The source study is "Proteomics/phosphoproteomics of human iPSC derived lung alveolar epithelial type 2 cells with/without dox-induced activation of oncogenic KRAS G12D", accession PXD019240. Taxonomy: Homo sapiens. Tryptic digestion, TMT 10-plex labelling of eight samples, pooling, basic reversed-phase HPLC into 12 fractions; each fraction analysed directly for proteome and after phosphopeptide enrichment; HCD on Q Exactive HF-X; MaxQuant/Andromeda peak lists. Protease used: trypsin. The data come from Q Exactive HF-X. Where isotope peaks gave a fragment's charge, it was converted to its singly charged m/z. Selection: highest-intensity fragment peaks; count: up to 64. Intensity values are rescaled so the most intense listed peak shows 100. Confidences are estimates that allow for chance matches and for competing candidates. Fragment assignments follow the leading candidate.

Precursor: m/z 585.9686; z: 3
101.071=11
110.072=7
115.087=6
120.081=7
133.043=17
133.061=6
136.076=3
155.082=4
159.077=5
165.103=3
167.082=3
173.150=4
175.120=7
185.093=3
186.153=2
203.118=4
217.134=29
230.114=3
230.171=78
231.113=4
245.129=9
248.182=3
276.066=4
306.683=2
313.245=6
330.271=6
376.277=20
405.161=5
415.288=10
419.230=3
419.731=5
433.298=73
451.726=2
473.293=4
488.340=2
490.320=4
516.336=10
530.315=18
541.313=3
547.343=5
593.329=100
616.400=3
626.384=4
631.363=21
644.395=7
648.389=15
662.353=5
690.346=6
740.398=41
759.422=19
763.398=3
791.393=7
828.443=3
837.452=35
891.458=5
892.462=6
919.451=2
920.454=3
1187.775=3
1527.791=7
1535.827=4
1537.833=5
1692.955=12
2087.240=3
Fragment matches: y1+ (376.277) | y2+ (433.298) | y3+ (593.329) | y4+ (740.398) | y5+ (837.452) | y5++ (419.230) | b3+ (230.114) | b5+ (644.395) | b6+ (759.422) | b7+ (919.451) | y2-H2O+ (415.288) | b5-H2O+ (626.384) | a2+ (101.071) | a5+ (616.400) | a7+ (891.458) | int(TG) (159.077) | int(PF-CO) (217.134) | int(PF) (245.129) | int(DC[Carbamidomethyl]) (276.066) | int(C[Carbamidomethyl]PF) (405.161) | int(K[TMT6plex]D) (473.293) | int(TGK[TMT6plex]) (516.336) | int(GK[TMT6plex]D) (530.315) | int(TGK[TMT6plex]D) (631.363) | int(GK[TMT6plex]DC[Carbamidomethyl]) (690.346) | Imm-F (120.081) | Imm-C(cam) (133.043) | cleaved tag (230.171) | a7+ isotope (892.462)
Candidates, best first:
- GATGK[TMT6plex]DC[Carbamidomethyl]PFC[Carbamidomethyl]GK[TMT6plex]: 99%
PTMs: a TMT 6/10/11-plex tag on K5, carbamidomethylation on C7, carbamidomethylation on C10 and a TMT 6/10/11-plex tag on K12; Formula: C69[13C]8H124N18[15N]2O22S2; Matched intensity: 77%; Backbone bonds with an ion: 8 of 11; Protein: Zinc finger protein 219 (ZNF219, Q9P2Y4); Organism: Homo sapiens; Order taken from the database: G1-T3, G4-K5